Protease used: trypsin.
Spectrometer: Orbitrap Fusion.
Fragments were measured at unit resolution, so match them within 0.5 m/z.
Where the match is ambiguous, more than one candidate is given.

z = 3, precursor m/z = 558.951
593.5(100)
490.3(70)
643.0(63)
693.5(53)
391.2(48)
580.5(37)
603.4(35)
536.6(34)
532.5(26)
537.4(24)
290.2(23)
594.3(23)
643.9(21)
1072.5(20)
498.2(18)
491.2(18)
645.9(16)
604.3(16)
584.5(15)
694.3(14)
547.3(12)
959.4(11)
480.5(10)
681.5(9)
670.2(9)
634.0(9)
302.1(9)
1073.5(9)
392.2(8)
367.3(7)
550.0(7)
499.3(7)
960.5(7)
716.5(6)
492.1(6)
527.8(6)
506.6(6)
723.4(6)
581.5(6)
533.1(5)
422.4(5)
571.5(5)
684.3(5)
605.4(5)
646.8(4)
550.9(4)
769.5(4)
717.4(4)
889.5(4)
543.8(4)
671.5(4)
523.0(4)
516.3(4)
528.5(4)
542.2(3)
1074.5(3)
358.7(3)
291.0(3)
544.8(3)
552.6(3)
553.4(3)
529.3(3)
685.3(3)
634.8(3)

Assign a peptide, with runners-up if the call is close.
{"EALAMGADEAILVTDR": "99%"}

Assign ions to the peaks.
290.2 y2 | 302.1 y5 2+ | 391.2 y3 | 392.2 y3 isotope | 480.5 b10 2+ | 490.3 y4 | 491.2 y4 isotope | 498.2 b5-H2O | 499.3 b5-H2O isotope | 527.8 b11-H2O 2+ | 536.6 b11 2+ | 580.5 y11 2+ | 584.5 b12-H2O 2+ | 593.5 b12 2+ | 603.4 y5 | 604.3 y5 isotope | 634.0 b13-H2O 2+ | 643.0 b13 2+ | 645.9 y12 2+ | 681.5 y13 2+ | 684.3 b14-H2O 2+ | 693.5 b14 2+ | 716.5 y6 | 769.5 y7-H2O | 959.4 b10 | 960.5 b10 isotope | 1072.5 b11 | 1073.5 b11 isotope